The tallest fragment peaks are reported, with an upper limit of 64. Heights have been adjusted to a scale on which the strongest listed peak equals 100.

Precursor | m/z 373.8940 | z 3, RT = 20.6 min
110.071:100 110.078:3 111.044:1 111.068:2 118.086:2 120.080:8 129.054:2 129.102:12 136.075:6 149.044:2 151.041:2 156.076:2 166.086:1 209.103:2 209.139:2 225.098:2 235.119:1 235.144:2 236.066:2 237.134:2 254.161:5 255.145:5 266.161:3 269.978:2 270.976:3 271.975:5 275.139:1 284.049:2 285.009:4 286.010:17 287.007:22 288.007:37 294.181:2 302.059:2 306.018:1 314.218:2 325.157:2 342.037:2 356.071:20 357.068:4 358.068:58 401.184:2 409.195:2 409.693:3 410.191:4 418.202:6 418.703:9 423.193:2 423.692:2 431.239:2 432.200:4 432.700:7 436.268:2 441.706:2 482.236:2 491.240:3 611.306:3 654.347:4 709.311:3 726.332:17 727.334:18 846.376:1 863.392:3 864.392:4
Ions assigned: {"166.086": "y1 +F", "294.181": "y2 +K", "431.239": "y3 +H", "275.139": "b2-17", "436.268": "int KVAH", "110.071": "H immonium", "120.080": "F immonium", "136.075": "Y immonium"}
Interpretation: KYVKVAHKF
Certainty: 75%
Precursor neutral mass: 1118.660 Da

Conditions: The sample was taken from Homo sapiens. Conditions of this sample: clinical group: metastatic ovarian cancer; extract: HLA class I immunopeptidome. No protease digestion was performed before the peptides were measured. The measurements used Orbitrap Eclipse as the mass spectrometer and HCD for fragmentation.